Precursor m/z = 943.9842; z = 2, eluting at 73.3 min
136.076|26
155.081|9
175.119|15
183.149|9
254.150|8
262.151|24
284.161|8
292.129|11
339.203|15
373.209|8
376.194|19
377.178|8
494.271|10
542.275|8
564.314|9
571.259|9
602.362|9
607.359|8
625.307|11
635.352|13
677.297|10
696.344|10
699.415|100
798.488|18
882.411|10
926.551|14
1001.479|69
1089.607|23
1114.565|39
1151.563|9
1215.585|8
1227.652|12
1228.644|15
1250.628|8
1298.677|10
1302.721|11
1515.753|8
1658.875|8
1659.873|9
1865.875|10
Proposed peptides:
- ASLTTDALLGPAVWDNSR, 99%
PTMs: none; Chemical formula: C82H131N23O28; Calculated monoisotopic mass: 1885.9534 Da; Intensity explained: 36%; Neutral mass: 1885.954 Da; Order not fixed by the main ion series: A1-T4, T5-D6, G10-V13, W14-D15
Labelled peaks: 175.119 y1, 254.150 b3-H2O, 262.151 y2, 339.203 internal-LGPA, 373.209 b4, 376.194 y3, 677.297 y5, 1001.479 y9, 1114.565 y10, 1227.652 y11, 1298.677 y12

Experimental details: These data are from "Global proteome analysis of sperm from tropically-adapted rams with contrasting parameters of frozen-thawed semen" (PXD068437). Organism(s): Ovis aries. Sample details: strain: hair sheep. The proteins underwent trypsin digestion. Note that the instrument was Q Exactive Plus.